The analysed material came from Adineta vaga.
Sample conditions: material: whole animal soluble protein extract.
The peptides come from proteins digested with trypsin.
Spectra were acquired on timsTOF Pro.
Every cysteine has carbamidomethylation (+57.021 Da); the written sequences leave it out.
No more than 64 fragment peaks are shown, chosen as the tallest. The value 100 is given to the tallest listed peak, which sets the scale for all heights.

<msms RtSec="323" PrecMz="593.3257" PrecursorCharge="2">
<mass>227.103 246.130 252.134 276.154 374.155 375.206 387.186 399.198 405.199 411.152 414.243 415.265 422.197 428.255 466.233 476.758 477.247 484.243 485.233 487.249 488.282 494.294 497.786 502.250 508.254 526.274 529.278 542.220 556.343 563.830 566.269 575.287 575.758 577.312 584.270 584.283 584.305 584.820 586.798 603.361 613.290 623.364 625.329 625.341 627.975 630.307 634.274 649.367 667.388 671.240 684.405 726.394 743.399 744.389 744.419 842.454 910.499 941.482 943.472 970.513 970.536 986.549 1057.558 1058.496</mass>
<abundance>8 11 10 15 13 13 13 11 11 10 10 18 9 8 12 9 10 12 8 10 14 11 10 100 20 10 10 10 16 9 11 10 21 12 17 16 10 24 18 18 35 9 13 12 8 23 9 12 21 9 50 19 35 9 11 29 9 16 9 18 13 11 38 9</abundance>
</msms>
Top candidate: KSQVLQPEEK
Chance of being right: 99%
Next best: none
Mods: none | Precursor error: -2.7 ppm | Matched intensity: 49% | Bond coverage: 8 of 9 | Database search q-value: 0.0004 | Measured neutral mass: 1184.637 Da
Labelled peaks: 227.103 -> int. PE, 276.154 -> y2, 387.186 -> y3-H2O, 405.199 -> y3, 476.758 -> y8-H2O^2, 477.247 -> y8-NH3^2, 484.243 -> y4-H2O, 485.233 -> y4-NH3, 502.250 -> y4, 529.278 -> y9^2, 556.343 -> b5, 584.820 -> prec-NH3^2, 613.290 -> y5-NH3, 630.307 -> y5, 667.388 -> b6-NH3, 684.405 -> b6, 743.399 -> y6, 842.454 -> y7, 910.499 -> b8, 970.513 -> y8, 1057.558 -> y9